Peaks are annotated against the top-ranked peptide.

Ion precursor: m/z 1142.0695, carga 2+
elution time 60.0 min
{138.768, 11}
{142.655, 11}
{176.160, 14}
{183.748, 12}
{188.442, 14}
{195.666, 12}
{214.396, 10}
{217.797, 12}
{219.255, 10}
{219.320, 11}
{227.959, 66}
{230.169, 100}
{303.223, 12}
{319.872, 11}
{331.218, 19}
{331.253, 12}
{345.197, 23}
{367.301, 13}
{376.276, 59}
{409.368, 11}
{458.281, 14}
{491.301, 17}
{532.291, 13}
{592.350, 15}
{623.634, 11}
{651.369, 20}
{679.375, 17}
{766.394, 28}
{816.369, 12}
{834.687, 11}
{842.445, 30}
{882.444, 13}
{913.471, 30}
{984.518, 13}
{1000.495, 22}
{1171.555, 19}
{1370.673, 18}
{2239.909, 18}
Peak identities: 376.276 = y1 +K[TMT6plex], 491.301 = y2 +D, 592.350 = y3 +T, 679.375 = y4 +S, 842.445 = y5 +Y, 984.518 = y7 +AA, 331.218 = b1 +[TMT6plex]-T, 532.291 = b3 +SN, 766.394 = b5 +FS, 913.471 = b6 +F, 1000.495 = b7 +S, 1171.555 = b9 +GN, 303.223 = a1, 230.169 = intact tag
Potential peptides: {"[TMT6plex]-TSNFSFSGNQAAYSTDK[TMT6plex]": "99%"}
Mods: a TMT 6/10/11-plex tag on the N-terminus and a TMT 6/10/11-plex tag on K17 | Molecular formula: C94[13C]8H153N23[15N]2O34 | Error: +1.0 ppm | Protein: Eukaryotic translation initiation factor 3 subunit I (eIF3i, O02195) | Position in protein: 98-114 | Organism: Drosophila melanogaster | Precursor neutral mass: 2282.124 Da | Order not shown by the fragments: S2-N3, F4-S5, G8-N9

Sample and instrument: Sample organism: Drosophila melanogaster. Conditions of this sample: material: embryos; time: 18-24 h after egg laying; extract: anti-HA immunoprecipitation; mixed conditions: BRWD3-HA IP and Oregon-R control IP, 3 replicates each. The sample was digested using trypsin. Acquisition: HCD on Orbitrap Fusion.